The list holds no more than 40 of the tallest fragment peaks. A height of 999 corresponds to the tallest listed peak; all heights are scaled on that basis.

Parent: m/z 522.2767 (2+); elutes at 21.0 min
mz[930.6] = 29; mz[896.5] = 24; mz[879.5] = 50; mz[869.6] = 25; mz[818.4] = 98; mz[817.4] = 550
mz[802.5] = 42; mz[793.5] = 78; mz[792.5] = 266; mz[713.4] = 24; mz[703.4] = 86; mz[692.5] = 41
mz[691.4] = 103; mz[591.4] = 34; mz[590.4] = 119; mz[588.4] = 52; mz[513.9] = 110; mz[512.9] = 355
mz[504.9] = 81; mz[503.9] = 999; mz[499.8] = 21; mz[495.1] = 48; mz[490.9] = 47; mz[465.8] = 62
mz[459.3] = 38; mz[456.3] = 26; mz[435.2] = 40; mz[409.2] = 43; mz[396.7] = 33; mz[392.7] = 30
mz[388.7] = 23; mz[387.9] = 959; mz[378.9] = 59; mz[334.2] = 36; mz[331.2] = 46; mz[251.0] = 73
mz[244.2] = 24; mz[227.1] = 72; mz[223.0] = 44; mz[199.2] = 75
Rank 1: ILNDEQGVR
Match confidence: 99%
PTMs: none
Calculated mass: 1042.5407 Da
Backbone bonds with an ion: 7 of 8
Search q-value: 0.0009
Stretches of unproven order: G7-V8
Ions assigned:
  331.2 y3+
  459.3 y4+
  588.4 y5+
  703.4 y6+
  817.4 y7+
  409.2 y7++
  930.6 y8+
  465.8 y8++
  227.1 b2+
  456.3 b4+
  713.4 b6+
  869.6 b8+
  199.2 a2+
  512.9 precursor-H2O++
  818.4 y7+ 13C

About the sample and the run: Sample details: run type: fraction series; organism: Methanosaeta and Candidatus Velamenicoccus archaeovorus (enrichment culture); material: cells; medium: methanogenic medium with limonene as carbon source; extract: 10 000 S pellet (10kS cells); fraction: gel slice 01. Proteolysis: trypsin. The instrument in this experiment was LTQ Orbitrap Velos; ions were fragmented by CID. Fragment tolerance: 0.5 m/z.